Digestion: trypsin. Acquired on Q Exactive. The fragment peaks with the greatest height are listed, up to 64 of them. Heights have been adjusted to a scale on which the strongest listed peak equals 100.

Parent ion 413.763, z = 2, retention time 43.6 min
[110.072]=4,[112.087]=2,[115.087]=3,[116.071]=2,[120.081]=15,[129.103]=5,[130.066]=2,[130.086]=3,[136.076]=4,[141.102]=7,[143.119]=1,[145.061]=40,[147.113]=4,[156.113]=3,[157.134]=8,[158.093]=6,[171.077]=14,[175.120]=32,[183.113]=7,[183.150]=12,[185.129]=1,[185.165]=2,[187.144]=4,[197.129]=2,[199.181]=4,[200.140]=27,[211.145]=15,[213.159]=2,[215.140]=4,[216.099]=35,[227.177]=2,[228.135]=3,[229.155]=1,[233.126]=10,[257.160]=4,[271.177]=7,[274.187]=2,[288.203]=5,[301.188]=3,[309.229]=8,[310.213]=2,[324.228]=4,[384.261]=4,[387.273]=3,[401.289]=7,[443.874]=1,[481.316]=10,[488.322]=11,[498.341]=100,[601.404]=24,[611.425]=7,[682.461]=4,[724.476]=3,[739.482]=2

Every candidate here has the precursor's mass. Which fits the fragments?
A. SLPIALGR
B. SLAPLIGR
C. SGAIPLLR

The peptide is SGAIPLLR (C).

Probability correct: 99%
Matched peaks: 175.12 y_1, 288.20 y_2, 401.29 y_3, 498.34 y_4, 611.43 y_5, 682.46 y_6, 739.48 y_7, 145.06 b_2, 216.10 b_3, 158.09 y_1-NH3, 271.18 y_2-NH3, 384.26 y_3-NH3, 481.32 y_4-NH3, 157.13 int(AI-CO), 183.15 int(IP-CO), 185.13 int(AI), 199.18 int(LL-CO), 211.15 int(IP), 227.18 int(LL), 324.23 int(IPL), 112.09 imm(R-NH3)